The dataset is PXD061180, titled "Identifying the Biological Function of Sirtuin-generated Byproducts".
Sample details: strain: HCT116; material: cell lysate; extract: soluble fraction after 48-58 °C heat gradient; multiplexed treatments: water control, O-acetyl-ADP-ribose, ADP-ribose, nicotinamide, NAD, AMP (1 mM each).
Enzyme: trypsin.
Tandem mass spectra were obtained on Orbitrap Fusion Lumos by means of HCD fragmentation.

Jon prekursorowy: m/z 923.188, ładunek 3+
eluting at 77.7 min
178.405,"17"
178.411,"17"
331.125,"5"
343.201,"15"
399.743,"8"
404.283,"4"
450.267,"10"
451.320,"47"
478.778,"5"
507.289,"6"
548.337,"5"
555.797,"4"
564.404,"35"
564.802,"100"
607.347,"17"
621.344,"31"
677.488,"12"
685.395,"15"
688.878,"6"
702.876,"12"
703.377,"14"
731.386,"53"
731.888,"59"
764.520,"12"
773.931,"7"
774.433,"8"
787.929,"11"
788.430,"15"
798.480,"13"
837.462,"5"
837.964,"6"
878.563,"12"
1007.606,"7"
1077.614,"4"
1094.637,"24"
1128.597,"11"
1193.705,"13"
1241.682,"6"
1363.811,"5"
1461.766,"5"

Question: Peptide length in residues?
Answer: The peptide has 21 residues.

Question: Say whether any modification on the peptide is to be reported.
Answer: Reportable modification: yes; a TMTpro tag on the N-terminus and a TMTpro tag on K21.

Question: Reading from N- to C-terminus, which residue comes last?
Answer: Residue: lysine (K).

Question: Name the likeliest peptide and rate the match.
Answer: (+304.21)-VGSHITGGDIYGIVSENSLIK(+304.21) - firm

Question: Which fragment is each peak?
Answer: 564.80 -> b9(2+), 731.89 -> b12(2+) 13C, 731.39 -> b12(2+), 451.32 -> y1, 564.40 -> y2, 621.34 -> b10(2+), 1094.64 -> y7, 685.40 -> b4, 343.20 -> b4(2+), 788.43 -> b13(2+) 13C, 703.38 -> b11(2+) 13C, 798.48 -> b5, 1193.71 -> y8, 878.56 -> y5, 702.88 -> b11(2+), 677.49 -> y3, 764.52 -> y4, 787.93 -> b13(2+), 1128.60 -> b9, 450.27 -> b6(2+), 399.74 -> b5(2+), 1007.61 -> y6, 1241.68 -> b10, 837.96 -> b14(2+) 13C, 507.29 -> b8(2+), 1363.81 -> y10, 331.13 -> int. SEN, 837.46 -> b14(2+), 548.34 -> b3, 1461.77 -> b12, 478.78 -> b7(2+), 1077.61 -> y7-NH3, 404.28 -> b1, 555.80 -> b9-H2O(2+)